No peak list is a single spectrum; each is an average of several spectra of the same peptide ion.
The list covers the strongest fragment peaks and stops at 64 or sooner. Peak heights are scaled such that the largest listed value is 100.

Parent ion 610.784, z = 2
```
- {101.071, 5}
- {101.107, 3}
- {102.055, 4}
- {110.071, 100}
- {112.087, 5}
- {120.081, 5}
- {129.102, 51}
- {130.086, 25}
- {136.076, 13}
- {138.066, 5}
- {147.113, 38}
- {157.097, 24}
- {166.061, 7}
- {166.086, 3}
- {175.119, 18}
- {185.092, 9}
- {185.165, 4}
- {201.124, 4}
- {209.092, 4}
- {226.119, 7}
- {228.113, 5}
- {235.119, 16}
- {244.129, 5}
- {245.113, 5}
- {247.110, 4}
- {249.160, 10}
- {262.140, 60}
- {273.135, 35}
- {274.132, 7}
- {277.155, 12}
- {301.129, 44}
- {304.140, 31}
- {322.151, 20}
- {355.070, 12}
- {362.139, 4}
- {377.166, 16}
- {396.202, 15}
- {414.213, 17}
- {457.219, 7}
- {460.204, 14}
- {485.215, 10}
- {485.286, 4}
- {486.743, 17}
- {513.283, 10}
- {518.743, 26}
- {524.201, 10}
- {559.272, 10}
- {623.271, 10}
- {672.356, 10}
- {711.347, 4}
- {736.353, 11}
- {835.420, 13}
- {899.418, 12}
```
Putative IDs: {"SPHYIVM[Oxidation]N[Deamidated]DK": "99%"}
PTMs: oxidation on M7 and deamidation on N8 | Theoretical neutral mass: 1219.5543 Da | Matched intensity: 86% | Backbone bonds with an ion: 8 of 9 | Order taken from the database: S1-P2
Fragment matches:
m/z 110.07: H immonium
m/z 262.14: y2
m/z 129.10: y1-H2O
m/z 301.13: internal HY
m/z 147.11: y1
m/z 273.14: internal HY-CO
m/z 304.14: b3-H2O
m/z 518.74: y8++
m/z 130.09: y1-NH3
m/z 157.10: a2
m/z 322.15: b3
m/z 414.21: internal HYI
m/z 486.74: y8-CH4SO++
m/z 235.12: internal PH
m/z 377.17: y3
m/z 460.20: y4-CH4SO
m/z 136.08: Y immonium
m/z 835.42: y7-CH4SO
m/z 899.42: y7
m/z 277.16: internal YI
m/z 736.35: y6
m/z 672.36: y6-CH4SO
m/z 249.16: internal YI-CO
m/z 485.22: b4
m/z 513.28: internal HYIV
m/z 623.27: y5
m/z 524.20: y4
m/z 559.27: y5-CH4SO
m/z 185.09: b2
m/z 457.22: a4
m/z 244.13: y2-H2O
m/z 245.11: y2-NH3
m/z 362.14: internal VM[Oxidation]N[Deamidated]
m/z 247.11: internal VM[Oxidation]
m/z 101.11: K immonium

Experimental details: Organism of origin: Escherichia coli. Acquired with HCD fragmentation.